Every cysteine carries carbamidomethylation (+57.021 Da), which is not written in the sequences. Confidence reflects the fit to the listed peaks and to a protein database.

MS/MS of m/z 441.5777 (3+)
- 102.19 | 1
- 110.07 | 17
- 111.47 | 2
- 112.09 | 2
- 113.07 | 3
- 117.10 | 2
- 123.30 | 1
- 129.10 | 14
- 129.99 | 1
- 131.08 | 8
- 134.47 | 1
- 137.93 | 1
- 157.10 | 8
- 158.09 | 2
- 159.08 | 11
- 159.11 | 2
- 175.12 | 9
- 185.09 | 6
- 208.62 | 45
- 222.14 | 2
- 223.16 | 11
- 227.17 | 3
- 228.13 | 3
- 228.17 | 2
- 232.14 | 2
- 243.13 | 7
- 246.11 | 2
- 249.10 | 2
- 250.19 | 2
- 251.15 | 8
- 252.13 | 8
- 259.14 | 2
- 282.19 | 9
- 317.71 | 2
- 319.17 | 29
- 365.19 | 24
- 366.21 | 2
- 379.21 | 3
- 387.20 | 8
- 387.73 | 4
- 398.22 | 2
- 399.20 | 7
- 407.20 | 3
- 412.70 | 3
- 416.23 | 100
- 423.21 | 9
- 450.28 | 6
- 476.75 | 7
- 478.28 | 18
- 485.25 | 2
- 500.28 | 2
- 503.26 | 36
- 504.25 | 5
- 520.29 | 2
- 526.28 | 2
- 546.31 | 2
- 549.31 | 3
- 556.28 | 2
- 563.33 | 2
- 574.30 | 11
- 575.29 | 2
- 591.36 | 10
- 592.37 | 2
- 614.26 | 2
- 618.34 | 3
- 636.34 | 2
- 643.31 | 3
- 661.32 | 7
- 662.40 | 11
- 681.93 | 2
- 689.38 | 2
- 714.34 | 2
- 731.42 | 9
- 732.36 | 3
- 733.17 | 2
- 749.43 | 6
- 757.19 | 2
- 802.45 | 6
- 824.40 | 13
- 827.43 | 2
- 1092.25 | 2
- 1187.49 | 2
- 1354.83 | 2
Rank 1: VQHILASASPSGR
Probability: 99%
Modified residues: none | Chemical formula: C56H95N19O18 | Theoretical neutral mass: 1321.7102 Da | Precursor error: +0.8 ppm | Share of listed intensity explained: 75% | Precursor neutral mass: 1321.711 Da | Residues the ladder does not order: V1-Q2
Labelled peaks: imm(H) at 110.07; imm(R-NH3) at 112.09; int. AS-CO at 131.08; int. SP-CO at 157.10; y1-NH3 at 158.09; int. AS at 159.08; y1 at 175.12; int. SP at 185.09; y4++ at 208.62; int. HI-CO at 223.16; int. IL at 227.17; b2 at 228.13; y2 at 232.14; y5-H2O++ at 243.13; int. SAS at 246.11; int. HI at 251.15; y5++ at 252.13; y3 at 319.17; b3 at 365.19; int. QHI at 379.21; y4-H2O at 398.22; y4-NH3 at 399.20; y4 at 416.23; a4 at 450.28; b4 at 478.28; y5-H2O at 485.25; y5 at 503.26; y6-H2O at 556.28; y6 at 574.30; b5 at 591.36; y7-H2O at 643.31; y7 at 661.32; b6 at 662.40; b7-H2O at 731.42; y8 at 732.36; b7 at 749.43; y9-H2O at 827.43

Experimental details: The biological source of the sample is Homo sapiens. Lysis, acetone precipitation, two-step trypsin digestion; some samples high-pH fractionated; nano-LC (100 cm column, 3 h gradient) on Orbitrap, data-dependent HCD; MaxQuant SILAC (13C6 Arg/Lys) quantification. Experimental condition: strain: HCA2-hTert; material: primary fibroblasts; genotype: ATG7 knockout; treatment: heavy SILAC labeling (13C6 Arg, 13C6 Lys); time: 2 days of labeling; medium: SILAC MEM with 15% dialyzed FBS; setting: confluent quiescent culture. Fragmented by HCD.